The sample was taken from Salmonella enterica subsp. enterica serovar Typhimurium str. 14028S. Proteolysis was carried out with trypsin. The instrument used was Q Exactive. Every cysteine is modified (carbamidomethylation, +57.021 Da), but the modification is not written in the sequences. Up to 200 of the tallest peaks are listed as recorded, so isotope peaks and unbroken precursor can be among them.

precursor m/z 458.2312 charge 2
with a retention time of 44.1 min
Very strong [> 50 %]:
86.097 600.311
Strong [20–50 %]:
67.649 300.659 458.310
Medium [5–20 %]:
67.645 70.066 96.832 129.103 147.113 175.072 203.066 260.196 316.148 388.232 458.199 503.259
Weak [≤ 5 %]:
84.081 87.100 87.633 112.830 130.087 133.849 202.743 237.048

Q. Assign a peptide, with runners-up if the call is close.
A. SDLPDNVR 0.99

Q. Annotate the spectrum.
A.
600.311: y(5)
86.097: imm. L/I
300.659: y(5)++
503.259: y(4)
388.232: y(3)
203.066: b(2)
70.066: imm. P
175.072: a(2)
316.148: b(3)
87.100: imm. L/I M+1

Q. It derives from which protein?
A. Cation transport regulator (chaB, A0A0F6B265, Salmonella typhimurium), residues 7 to 14 (shared; other genes: 1).

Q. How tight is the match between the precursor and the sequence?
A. theoretical_mz=458.2302; error=+2.3 ppm.